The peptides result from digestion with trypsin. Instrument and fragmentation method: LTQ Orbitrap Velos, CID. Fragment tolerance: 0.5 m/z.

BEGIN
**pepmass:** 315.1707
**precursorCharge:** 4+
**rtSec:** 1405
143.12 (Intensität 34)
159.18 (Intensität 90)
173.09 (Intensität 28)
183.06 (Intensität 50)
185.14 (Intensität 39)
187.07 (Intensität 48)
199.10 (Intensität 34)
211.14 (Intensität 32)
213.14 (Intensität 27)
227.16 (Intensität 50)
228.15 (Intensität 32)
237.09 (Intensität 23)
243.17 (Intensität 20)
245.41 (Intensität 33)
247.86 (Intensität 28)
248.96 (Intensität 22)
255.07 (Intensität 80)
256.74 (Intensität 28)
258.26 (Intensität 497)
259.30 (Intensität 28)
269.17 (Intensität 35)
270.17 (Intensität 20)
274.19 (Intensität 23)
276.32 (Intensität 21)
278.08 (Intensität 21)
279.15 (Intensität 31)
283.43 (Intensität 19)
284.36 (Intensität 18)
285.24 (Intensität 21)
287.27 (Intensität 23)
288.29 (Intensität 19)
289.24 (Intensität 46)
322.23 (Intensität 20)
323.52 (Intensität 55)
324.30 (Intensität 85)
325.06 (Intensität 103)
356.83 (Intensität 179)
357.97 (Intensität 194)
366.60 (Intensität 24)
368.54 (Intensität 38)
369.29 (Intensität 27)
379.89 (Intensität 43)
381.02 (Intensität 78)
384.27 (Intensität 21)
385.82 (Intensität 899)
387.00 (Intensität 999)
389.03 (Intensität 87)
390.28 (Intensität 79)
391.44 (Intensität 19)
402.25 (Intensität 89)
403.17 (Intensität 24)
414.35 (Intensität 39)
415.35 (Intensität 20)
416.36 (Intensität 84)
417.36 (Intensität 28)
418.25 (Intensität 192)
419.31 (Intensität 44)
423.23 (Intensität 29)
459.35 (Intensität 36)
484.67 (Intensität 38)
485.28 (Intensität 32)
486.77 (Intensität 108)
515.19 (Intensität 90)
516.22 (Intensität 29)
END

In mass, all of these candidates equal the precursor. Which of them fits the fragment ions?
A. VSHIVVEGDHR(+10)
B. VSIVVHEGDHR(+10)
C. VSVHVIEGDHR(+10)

VSVHVIEGDHR(+10), candidate C.

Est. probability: 0.98
Explained peaks: a2 at 159.18 | y1 at 185.14 | b2 at 187.07 | a3 at 258.26 | y2 at 322.23 | y8+++ at 325.06 | y9+++ at 357.97 | y10+++ at 387.00 | b8-H2O++ at 402.25 | y7++ at 418.25 | b4 at 423.23 | y8++ at 486.77